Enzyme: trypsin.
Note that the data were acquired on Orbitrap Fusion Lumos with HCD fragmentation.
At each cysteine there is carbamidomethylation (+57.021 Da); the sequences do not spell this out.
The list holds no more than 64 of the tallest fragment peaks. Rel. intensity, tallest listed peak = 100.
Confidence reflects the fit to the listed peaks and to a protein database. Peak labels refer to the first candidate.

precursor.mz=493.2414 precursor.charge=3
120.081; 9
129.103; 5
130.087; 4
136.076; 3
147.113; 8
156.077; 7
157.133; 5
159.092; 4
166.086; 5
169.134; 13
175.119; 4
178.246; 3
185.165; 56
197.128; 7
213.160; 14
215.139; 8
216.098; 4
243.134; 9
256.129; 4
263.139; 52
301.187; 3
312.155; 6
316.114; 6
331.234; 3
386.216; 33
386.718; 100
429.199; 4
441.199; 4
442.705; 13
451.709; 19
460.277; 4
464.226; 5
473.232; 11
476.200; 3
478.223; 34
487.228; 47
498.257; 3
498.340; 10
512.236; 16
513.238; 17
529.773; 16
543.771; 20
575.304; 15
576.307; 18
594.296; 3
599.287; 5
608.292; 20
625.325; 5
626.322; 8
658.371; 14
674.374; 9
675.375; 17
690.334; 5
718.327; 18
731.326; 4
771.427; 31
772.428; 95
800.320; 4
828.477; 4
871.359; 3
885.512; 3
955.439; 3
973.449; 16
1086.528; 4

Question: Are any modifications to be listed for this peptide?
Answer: No, none.

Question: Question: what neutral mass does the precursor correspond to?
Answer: The expression (m/z − 1.00728) × 3 evaluates to 1476.702 Da.

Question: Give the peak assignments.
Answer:
  166.086 y_1
  263.139 y_2
  576.307 y_5
  243.134 b_2
  718.327 b_6
  451.709 b_8^2+
  973.449 b_9
  487.228 b_9^2+
  1086.528 b_10
  543.771 b_10^2+
  608.292 b_11^2+
  312.155 b_3-H2O
  442.705 b_8-H2O^2+
  955.439 b_9-H2O
  478.223 b_9-H2O^2+
  599.287 b_11-H2O^2+
  215.139 a_2
  690.334 a_6
  256.129 int(PSA)
  476.200 int(SHNH)
  498.257 int(PSAIE)
  120.081 imm. F

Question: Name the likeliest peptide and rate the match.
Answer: IESHNHPSAIEPF (99%)

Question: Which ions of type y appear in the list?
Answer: y1, y2 and y5.

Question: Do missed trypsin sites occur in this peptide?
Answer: It has none.

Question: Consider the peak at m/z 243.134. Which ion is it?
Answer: m/z: 243.134 | Ion: b_2 | Description: the first 2 residues (IE), charge 1+

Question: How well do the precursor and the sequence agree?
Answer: Error in ppm: +1.8 (calculated m/z 493.2405).